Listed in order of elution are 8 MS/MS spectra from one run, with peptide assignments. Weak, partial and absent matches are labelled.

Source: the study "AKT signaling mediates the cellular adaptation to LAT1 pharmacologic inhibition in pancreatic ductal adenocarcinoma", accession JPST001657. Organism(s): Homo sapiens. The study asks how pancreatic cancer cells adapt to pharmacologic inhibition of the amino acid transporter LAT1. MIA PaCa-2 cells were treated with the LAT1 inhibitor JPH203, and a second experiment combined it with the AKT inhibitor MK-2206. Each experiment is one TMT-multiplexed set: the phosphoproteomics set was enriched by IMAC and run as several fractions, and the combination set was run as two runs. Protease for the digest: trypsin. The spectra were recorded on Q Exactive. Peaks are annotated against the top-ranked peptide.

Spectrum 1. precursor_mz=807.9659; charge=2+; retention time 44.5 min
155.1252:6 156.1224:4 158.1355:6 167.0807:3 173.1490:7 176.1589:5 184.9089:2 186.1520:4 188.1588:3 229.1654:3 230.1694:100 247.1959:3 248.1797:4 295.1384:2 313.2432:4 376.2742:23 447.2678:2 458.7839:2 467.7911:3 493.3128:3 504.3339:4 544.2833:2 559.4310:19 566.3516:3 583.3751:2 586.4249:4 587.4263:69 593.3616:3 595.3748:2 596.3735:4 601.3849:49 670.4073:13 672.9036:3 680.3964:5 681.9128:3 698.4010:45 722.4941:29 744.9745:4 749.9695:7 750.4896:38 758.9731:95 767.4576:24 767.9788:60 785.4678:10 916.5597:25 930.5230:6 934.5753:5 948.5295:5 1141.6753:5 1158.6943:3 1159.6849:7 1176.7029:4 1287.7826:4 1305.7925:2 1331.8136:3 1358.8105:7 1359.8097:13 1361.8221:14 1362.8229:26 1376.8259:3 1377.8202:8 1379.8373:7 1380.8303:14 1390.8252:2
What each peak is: 376.2742 -> y1+, 504.3339 -> y2+, 601.3849 -> y3+, 587.4263 -> b1+, 750.4896 -> b2+, 583.3751 -> y3-H2O+, 670.4073 -> y4-H3PO4+, 767.4576 -> y5-H3PO4+, 930.5230 -> y6-H3PO4+, 916.5597 -> b4-H3PO4+, 458.7839 -> b4-H3PO4++, 1141.6753 -> b6-H3PO4+, 559.4310 -> a1+, 722.4941 -> a2+, 758.9731 -> p-H3PO4++, 230.1694 -> whole tag
Peptide: (+229.16)-K(+229.16)YPS(+79.97)PQK(+229.16)
Confidence: high, 99%
Other candidates: -
Modifications: a TMT 6/10/11-plex tag on the N-terminus, a TMT 6/10/11-plex tag on K1, phosphorylation on S4 and a TMT 6/10/11-plex tag on K7
Backbone bonds with an ion: 5 of 6
Source protein: RNA-binding protein 27 (RBM27, Q9P2N5)
Species: Homo sapiens

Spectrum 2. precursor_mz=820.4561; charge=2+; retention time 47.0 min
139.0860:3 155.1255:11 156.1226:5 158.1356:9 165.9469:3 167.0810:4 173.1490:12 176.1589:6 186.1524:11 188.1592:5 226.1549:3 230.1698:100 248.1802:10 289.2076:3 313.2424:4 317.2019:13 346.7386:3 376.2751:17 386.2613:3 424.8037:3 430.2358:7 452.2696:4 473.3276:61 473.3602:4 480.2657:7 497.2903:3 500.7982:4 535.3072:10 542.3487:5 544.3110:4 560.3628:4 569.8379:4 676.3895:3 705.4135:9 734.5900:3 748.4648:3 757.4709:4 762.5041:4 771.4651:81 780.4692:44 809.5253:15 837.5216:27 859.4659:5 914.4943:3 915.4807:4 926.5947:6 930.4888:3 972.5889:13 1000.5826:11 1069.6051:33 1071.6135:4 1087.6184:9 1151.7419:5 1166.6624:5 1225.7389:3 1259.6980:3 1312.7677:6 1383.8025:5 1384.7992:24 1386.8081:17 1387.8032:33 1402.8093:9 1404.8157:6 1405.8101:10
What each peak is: 376.2751 -> y1+, 473.3276 -> y2+, 317.2019 -> b1+, 480.2657 -> b2+, 837.5216 -> b3+, 1000.5826 -> b4+, 500.7982 -> b4++, 542.3487 -> y3-H3PO4+, 705.4135 -> y4-H3PO4+, 1225.7389 -> y6-H3PO4+, 1069.6051 -> b5-H3PO4+, 535.3072 -> b5-H3PO4++, 1166.6624 -> b6-H3PO4+, 289.2076 -> a1+, 452.2696 -> a2+, 809.5253 -> a3+, 972.5889 -> a4+, 771.4651 -> p-H3PO4++, 230.1698 -> whole tag
Peptide: (+229.16)-SYK(+229.16)YS(+79.97)PK(+229.16)
Confidence: high, 99%
Other candidates: -
Modifications: a TMT 6/10/11-plex tag on the N-terminus, a TMT 6/10/11-plex tag on K3, phosphorylation on S5 and a TMT 6/10/11-plex tag on K7
Backbone bonds with an ion: 6 of 6

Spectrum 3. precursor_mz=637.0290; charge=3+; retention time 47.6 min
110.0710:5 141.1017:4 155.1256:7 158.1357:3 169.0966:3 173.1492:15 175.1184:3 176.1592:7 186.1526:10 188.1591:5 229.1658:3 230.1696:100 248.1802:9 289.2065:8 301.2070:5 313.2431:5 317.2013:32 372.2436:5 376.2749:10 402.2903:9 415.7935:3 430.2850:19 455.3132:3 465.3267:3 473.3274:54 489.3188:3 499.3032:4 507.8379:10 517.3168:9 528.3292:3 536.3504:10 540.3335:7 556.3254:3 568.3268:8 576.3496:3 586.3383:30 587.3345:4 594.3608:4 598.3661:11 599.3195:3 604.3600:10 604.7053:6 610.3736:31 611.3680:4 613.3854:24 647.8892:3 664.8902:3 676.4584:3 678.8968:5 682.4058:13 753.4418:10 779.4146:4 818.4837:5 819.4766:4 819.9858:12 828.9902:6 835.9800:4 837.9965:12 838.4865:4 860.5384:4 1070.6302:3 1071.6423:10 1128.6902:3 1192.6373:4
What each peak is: 376.2749 -> y1+, 473.3274 -> y2+, 415.7935 -> y3++, 507.8379 -> y5++, 536.3504 -> y6++, 613.3854 -> y8++, 317.2013 -> b1+, 430.2850 -> b2+, 517.3168 -> b3+, 455.3132 -> y2-H2O+, 499.3032 -> b3-H2O+, 586.3383 -> b4-H3PO4+, 289.2065 -> a1+, 402.2903 -> a2+, 489.3188 -> a3+, 753.4418 -> int PGGPSK(+229.16), 230.1696 -> whole tag
Peptide: (+229.16)-SLSS(+79.97)PGGPSK(+229.16)PK(+229.16)
Confidence: high, 99%
Other candidates: -
Modifications: a TMT 6/10/11-plex tag on the N-terminus, phosphorylation on S4, a TMT 6/10/11-plex tag on K10 and a TMT 6/10/11-plex tag on K12
Backbone bonds with an ion: 9 of 11
Source protein: Tether containing UBX domain for GLUT4 (ASPSCR1, Q9BZE9)
Species: Homo sapiens

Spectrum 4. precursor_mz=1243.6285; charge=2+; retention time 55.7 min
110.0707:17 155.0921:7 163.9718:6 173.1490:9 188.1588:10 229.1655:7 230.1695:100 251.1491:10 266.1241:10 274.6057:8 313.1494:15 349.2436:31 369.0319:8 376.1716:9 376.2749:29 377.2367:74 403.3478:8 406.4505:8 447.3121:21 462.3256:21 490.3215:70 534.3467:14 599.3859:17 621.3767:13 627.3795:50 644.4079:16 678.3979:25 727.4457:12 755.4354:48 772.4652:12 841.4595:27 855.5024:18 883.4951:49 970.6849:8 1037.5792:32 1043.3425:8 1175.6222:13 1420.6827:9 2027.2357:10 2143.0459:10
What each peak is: 376.2749 -> y1+, 447.3121 -> y2+, 534.3467 -> y3+, 621.3767 -> y4+, 678.3979 -> y5+, 841.4595 -> y6+, 1037.5792 -> y8+, 377.2367 -> b1+, 490.3215 -> b2+, 627.3795 -> b3+, 755.4354 -> b4+, 883.4951 -> b5+, 349.2436 -> a1+, 462.3256 -> a2+, 599.3859 -> a3+, 727.4457 -> a4+, 855.5024 -> a5+, 251.1491 -> int IH, 266.1241 -> int HQ, 313.1494 -> int PQS, 110.0707 -> Imm-H, 230.1695 -> whole tag
Peptide: (+229.16)-FIHQQPQSSS(+79.97)PVYGSSAK(+229.16)
Confidence: low, 60%
Other candidates: (+229.16)-FIHQQPQSS(+79.97)SPVYGSSAK(+229.16) (very low, 20%); (+229.16)-FIHQQPQS(+79.97)SSPVYGSSAK(+229.16) (very low, 15%)
These differ only in where the modification sits.
Source protein: Paxillin (PXN, P49023)
Species: Homo sapiens

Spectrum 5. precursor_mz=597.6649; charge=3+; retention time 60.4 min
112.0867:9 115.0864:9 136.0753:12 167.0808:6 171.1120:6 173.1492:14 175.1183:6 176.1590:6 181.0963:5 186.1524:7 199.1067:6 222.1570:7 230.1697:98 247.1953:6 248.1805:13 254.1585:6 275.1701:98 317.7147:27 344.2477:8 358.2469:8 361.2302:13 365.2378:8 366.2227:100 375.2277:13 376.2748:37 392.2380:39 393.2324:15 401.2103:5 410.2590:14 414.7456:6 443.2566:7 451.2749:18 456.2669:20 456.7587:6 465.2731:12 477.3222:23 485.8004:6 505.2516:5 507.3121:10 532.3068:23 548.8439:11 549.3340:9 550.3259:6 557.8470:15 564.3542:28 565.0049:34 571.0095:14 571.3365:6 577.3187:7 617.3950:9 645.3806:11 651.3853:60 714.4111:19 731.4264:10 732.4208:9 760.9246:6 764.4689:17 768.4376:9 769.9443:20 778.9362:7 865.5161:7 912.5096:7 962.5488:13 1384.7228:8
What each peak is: 376.2748 -> y1+, 477.3222 -> y2+, 564.3542 -> y3+, 651.3853 -> y4+, 764.4689 -> y5+, 865.5161 -> y6+, 393.2324 -> b1+, 549.3340 -> b2+, 275.1701 -> b2++, 532.3068 -> b2-NH3+, 366.2227 -> b4-H3PO4++, 414.7456 -> b5-H3PO4++, 465.2731 -> b6-H3PO4++, 505.2516 -> b6-H2O++, 365.2378 -> a1+, 565.0049 -> p-H3PO4+++, 171.1120 -> int PT-CO, 181.0963 -> int PT-H2O, 199.1067 -> int PT, 112.0867 -> Imm-R-NH3, 136.0753 -> Imm-Y, 230.1697 -> whole tag
Peptide: (+229.16)-YRLS(+79.97)PTLSSTK(+229.16)
Confidence: high, 98%
Other candidates: -
Modifications: a TMT 6/10/11-plex tag on the N-terminus, phosphorylation on S4 and a TMT 6/10/11-plex tag on K11
Backbone bonds with an ion: 8 of 10
Source protein: Microcephalin (MCPH1, Q8NEM0)
Species: Homo sapiens

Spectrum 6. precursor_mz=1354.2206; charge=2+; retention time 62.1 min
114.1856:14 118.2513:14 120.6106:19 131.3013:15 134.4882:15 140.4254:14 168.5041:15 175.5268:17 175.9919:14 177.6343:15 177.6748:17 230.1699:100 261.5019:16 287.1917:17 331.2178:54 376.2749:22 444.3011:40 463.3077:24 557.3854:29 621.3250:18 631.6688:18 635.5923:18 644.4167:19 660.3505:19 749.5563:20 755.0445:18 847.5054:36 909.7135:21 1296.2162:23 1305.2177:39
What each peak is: 376.2749 -> y1+, 463.3077 -> y2+, 847.5054 -> y6+, 331.2178 -> b1+, 444.3011 -> b2+, 557.3854 -> b3+, 644.4167 -> b4+, 230.1699 -> whole tag
Peptide: (+229.16)-TLLSESSSQSSK(+229.16)S(+79.97)PSLSSK(+229.16)
Confidence: low, 50%
Other candidates: (+229.16)-TLLSES(+79.97)SSQSSK(+229.16)SPSLSSK(+229.16) (very low, 10%); (+229.16)-TLLSESSSQSS(+79.97)K(+229.16)SPSLSSK(+229.16) (very low, 5%); (+229.16)-TLLSESSSQS(+79.97)SK(+229.16)SPSLSSK(+229.16) (very low, 5%); something unlisted (very low, 30%)
These differ only in where the modification sits.

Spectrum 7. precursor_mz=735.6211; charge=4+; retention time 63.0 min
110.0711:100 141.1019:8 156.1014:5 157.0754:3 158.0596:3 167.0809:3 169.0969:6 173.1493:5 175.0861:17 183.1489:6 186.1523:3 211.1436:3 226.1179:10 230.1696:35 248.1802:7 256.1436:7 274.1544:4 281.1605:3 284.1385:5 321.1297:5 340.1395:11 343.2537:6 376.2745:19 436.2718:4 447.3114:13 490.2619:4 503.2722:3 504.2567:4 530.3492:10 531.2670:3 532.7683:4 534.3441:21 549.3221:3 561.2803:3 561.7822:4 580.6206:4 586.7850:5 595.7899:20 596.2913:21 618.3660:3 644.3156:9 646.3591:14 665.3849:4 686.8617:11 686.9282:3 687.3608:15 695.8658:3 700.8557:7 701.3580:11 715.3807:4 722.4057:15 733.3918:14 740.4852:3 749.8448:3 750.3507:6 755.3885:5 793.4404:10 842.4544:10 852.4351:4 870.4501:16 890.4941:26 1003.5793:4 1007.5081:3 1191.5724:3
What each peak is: 376.2745 -> y1+, 447.3114 -> y2+, 534.3441 -> y3+, 343.2537 -> b1+, 646.3591 -> b4+, 733.3918 -> b5+, 870.4501 -> b6+, 1007.5081 -> b7+, 504.2567 -> b7++, 532.7683 -> b8++, 561.2803 -> b9++, 749.8448 -> b12++, 715.3807 -> b5-H2O+, 852.4351 -> b6-H2O+, 595.7899 -> b10-H3PO4++, 644.3156 -> b11-H3PO4++, 700.8557 -> b12-H3PO4++, 618.3660 -> a4+, 842.4544 -> a6+, 141.1019 -> int PA-CO, 169.0969 -> int PA, 183.1489 -> int PI-CO, 211.1436 -> int PI, 226.1179 -> int PAG, 110.0711 -> Imm-H, 230.1696 -> whole tag, 561.7822 -> b9++ 13C, 596.2913 -> b10-H3PO4++ 13C, 701.3580 -> b12-H3PO4++ 13C, 750.3507 -> b12++ 13C
Peptide: (+229.16)-LSSESHHGGS(+79.97)PIHWVLPAGM(+15.99)SAK(+229.16)
Confidence: high, 99%
Other candidates: -
Modifications: a TMT 6/10/11-plex tag on the N-terminus, phosphorylation on S10, oxidation on M20 and a TMT 6/10/11-plex tag on K23
Backbone bonds with an ion: 11 of 22
Source protein: YTH domain-containing protein 1 (YTHDC1, Q96MU7)
Species: Homo sapiens

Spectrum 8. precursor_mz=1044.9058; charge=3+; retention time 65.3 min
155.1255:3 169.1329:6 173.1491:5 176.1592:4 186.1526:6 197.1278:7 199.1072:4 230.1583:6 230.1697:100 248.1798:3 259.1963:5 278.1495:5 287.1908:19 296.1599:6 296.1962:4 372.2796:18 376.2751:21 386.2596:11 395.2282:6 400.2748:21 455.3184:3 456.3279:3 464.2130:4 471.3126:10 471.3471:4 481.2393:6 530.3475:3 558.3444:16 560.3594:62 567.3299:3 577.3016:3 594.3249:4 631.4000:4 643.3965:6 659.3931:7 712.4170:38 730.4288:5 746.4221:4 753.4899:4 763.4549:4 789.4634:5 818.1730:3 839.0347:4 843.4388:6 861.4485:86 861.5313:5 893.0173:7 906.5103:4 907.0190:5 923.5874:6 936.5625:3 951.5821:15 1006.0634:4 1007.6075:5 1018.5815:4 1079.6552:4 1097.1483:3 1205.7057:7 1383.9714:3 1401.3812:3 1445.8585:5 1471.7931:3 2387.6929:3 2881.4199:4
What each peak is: 376.2751 -> y1+, 560.3594 -> y3+, 287.1908 -> b1+, 400.2748 -> b2+, 471.3126 -> b3+, 558.3444 -> b4+, 659.3931 -> b5+, 746.4221 -> b6+, 861.4485 -> b7+, 906.5103 -> b14++, 643.3965 -> y4-H3PO4+, 730.4288 -> y5-H3PO4+, 843.4388 -> b7-H2O+, 259.1963 -> a1+, 372.2796 -> a2+, 530.3475 -> a4+, 631.4000 -> a5+, 169.1329 -> int PV-CO, 197.1278 -> int PV, 199.1072 -> int PT, 278.1495 -> int PPT-H2O, 296.1599 -> int PPT, 296.1962 -> int PVV, 395.2282 -> int PTPV, 455.3184 -> int K(+229.16)P, 471.3471 -> int IK(+229.16), 481.2393 -> int PPTAN, 594.3249 -> int PPTANI, 230.1697 -> whole tag, 907.0190 -> b14++ 13C
Peptide: (+229.16)-GIASTSDPPTANIK(+229.16)PTPVVST(+79.97)PSK(+229.16)
Confidence: fairly high, 85%
Other candidates: (+229.16)-GIASTSDPPTANIK(+229.16)PTPVVS(+79.97)TPSK(+229.16) (very low, 10%)
These differ only in where the modification sits.
Modifications: a TMT 6/10/11-plex tag on the N-terminus, a TMT 6/10/11-plex tag on K14, phosphorylation on T21 and a TMT 6/10/11-plex tag on K24
Backbone bonds with an ion: 10 of 23
Source protein: Nucleoprotein TPR (TPR, P12270)
Species: Homo sapiens